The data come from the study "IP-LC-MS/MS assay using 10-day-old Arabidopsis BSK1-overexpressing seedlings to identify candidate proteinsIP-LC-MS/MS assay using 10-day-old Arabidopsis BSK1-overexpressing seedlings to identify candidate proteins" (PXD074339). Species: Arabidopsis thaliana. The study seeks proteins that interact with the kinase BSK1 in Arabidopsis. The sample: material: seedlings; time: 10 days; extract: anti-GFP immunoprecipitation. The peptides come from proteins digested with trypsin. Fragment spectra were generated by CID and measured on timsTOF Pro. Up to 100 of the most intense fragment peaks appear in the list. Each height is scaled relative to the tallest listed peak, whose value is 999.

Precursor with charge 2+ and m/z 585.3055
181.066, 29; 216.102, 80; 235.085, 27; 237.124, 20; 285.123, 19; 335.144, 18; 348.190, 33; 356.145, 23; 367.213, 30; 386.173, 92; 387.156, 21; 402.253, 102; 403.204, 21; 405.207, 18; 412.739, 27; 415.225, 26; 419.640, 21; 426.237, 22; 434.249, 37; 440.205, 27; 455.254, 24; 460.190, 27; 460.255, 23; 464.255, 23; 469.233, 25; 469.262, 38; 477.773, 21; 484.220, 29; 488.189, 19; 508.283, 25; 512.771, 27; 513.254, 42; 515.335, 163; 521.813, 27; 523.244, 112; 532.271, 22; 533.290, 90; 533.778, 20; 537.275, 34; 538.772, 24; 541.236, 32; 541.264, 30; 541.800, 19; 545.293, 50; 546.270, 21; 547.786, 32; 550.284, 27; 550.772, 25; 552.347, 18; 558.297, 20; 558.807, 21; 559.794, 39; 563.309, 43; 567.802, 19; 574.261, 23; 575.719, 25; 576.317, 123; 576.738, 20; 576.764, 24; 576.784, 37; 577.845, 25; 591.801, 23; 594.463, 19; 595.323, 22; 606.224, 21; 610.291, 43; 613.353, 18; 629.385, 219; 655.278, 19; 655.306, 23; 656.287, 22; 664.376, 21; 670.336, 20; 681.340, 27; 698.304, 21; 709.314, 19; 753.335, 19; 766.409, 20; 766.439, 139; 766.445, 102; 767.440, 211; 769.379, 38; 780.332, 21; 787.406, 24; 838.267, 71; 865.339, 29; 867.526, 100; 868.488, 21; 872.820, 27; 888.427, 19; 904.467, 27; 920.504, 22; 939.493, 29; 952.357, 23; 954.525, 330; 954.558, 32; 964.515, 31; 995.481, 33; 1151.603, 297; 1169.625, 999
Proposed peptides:
1) SQSTHNIQVR (99%)
Modified residues: none
Chemical formula: C47H80N18O17
Theoretical neutral mass: 1168.5949 Da
Error: +1.3 ppm
Bonds covered: 8 of 9
Observed mass: 1168.596 Da
Residues whose order the peaks leave open: Q8-V9
Fragment ions:
mz,ion
954.53,y8
629.39,y5
515.34,y4
766.44,y6
576.32,prec-H2O++
402.25,y3
386.17,b4-H2O
533.29,y9-NH3++
216.10,b2
434.25,y7++
576.78,prec-NH3++
995.48,b9
541.24,b5
440.21,b8-NH3++
387.16,b4-NH3
477.77,y8++
285.12,b3-H2O
541.80,y9++
655.28,b6